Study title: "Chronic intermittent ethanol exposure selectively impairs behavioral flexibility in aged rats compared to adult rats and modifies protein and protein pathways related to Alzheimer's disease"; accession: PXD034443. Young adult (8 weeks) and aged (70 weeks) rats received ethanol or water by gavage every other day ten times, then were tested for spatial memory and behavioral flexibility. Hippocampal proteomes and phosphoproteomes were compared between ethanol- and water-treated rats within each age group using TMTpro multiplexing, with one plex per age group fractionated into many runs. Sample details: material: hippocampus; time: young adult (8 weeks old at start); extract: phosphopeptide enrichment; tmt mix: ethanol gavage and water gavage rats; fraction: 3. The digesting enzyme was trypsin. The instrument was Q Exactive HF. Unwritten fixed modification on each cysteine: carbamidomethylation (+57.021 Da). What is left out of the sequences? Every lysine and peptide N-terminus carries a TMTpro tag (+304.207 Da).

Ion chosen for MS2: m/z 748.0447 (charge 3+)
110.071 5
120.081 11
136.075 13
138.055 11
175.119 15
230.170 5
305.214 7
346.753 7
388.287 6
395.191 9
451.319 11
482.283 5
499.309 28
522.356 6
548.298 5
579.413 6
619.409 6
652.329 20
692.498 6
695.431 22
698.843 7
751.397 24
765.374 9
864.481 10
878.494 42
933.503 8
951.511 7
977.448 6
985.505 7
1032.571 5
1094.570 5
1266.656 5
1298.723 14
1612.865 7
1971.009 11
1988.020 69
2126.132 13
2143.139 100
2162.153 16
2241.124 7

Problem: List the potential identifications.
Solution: SMEVLSVTDGGS(ph)PVPARR (confidence 0.99)

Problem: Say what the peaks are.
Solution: 175.119 [y1] | 305.214 [intact tag] | 482.283 [y4-17] | 499.309 [y4] | 652.329 [b3] | 695.431 [y6] | 751.397 [b4] | 864.481 [b5] | 878.494 [y9-98] | 933.503 [b6-18] | 951.511 [b6] | 1032.571 [b7-18] | 1094.570 [y11-98] | 1266.656 [b9]

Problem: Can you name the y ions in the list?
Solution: y1, y4 and y6.